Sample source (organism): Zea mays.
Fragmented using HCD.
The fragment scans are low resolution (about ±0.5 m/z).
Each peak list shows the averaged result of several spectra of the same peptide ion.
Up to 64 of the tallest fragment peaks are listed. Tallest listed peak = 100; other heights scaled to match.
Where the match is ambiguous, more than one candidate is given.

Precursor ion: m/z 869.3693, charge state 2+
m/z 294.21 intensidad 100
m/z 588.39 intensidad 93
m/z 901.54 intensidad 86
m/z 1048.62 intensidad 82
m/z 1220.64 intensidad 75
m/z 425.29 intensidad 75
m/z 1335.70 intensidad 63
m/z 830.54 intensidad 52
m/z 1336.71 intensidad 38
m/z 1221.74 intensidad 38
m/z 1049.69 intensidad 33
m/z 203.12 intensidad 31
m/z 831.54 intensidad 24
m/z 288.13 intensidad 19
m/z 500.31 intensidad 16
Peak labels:
  294.21 y(2) +FK
  425.29 y(3) +M
  588.39 y(4) +Y
  830.54 y(6) +EL
  901.54 y(7) +A
  1048.62 y(8) +F
  1220.64 y(10) +GD
  1335.70 y(11) +D
  500.31 b(5)-H2O
  831.54 y(6) isotope
  1049.69 y(8) isotope
  1221.74 y(10) isotope
  1336.71 y(11) isotope
Best hit: ASDEDGDFAELYMFK
Estimated confidence: 0.99
Formula: C77H108N16O28S | Calculated monoisotopic mass: 1736.7240 Da | Share of listed intensity explained: 94% | Bond coverage: 8 of 14